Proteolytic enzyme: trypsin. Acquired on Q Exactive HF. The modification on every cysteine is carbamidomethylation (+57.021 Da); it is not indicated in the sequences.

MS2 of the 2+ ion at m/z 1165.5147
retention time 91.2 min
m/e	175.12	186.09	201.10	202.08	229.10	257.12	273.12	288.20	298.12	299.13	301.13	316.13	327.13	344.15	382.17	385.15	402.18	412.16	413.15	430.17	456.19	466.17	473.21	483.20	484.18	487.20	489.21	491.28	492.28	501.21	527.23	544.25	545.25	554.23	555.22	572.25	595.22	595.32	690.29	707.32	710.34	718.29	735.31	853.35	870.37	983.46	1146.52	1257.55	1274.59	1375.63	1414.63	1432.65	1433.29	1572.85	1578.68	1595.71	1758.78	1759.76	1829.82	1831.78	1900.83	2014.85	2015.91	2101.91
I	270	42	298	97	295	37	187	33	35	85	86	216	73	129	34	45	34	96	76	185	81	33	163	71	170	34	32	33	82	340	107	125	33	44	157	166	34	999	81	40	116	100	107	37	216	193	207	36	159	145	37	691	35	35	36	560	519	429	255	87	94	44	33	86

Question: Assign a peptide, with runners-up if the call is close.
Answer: PMSNAAYYGTQYLCDGSYIR - 0.98

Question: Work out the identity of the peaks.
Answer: 175.12 y1; 186.09 NA internal; 201.10 a2; 202.08 SN internal; 229.10 b2; 257.12 NAA internal; 273.12 SNA internal; 288.20 y2; 298.12 b3-H2O; 316.13 b3; 344.15 SNAA internal; 402.18 a4; 412.16 b4-H2O; 413.15 b4-NH3; 430.17 b4; 483.20 b5-H2O; 484.18 b5-NH3; 501.21 b5; 544.25 a6; 554.23 b6-H2O; 555.22 b6-NH3; 572.25 b6; 595.32 y5; 707.32 a7; 710.34 y6; 718.29 b7-NH3; 735.31 b7; 853.35 y7-NH3; 870.37 y7; 983.46 y8; 1146.52 y9; 1257.55 y10-NH3; 1274.59 y10; 1375.63 y11; 1414.63 y12-H2O; 1432.65 y12; 1578.68 y13-NH3; 1595.71 y13; 1758.78 y14; 1829.82 y15; 1900.83 y16; 2101.91 y18